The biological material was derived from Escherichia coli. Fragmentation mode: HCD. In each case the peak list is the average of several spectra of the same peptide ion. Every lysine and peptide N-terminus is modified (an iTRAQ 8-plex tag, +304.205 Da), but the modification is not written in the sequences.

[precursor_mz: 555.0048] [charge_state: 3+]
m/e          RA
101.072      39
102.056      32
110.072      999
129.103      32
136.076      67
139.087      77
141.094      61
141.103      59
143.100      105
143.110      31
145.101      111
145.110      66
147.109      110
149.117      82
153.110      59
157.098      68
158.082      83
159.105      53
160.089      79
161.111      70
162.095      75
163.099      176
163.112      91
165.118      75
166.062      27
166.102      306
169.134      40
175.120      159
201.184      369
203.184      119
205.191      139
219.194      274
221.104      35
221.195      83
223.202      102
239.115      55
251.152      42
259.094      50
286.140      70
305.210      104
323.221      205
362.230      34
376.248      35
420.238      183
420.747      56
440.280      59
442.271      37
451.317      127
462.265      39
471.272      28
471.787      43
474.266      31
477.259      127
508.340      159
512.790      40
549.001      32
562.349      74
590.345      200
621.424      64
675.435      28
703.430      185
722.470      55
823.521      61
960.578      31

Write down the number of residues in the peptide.
A total of 10 residues.

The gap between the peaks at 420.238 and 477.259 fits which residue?
The observed gap, 57.021, agrees with the residue mass of glycine (G), 57.021.

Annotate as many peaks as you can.
451.317 = y1 +K | 508.340 = y2 +G | 621.424 = y3 +I | 722.470 = y4 +T | 823.521 = y5 +T | 960.578 = y6 +H | 420.238 = b1 +N[Deamidated] | 477.259 = b2 +G | 590.345 = b3 +I | 703.430 = b4 +I | 420.747 = b5 2+ +H | 471.272 = b6 2+ +T | 471.787 = y6-H2O 2+ | 462.265 = b6-H2O 2+ | 512.790 = b7-H2O 2+ | 562.349 = a3 | 675.435 = a4 | 549.001 = parent-H2O 3+ | 110.072 = imm H | 305.210 = whole tag

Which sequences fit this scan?
N[Deamidated]GIIHTTIGK [0.99]

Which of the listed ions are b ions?
b1, b2, b3, b4, b5 and b6.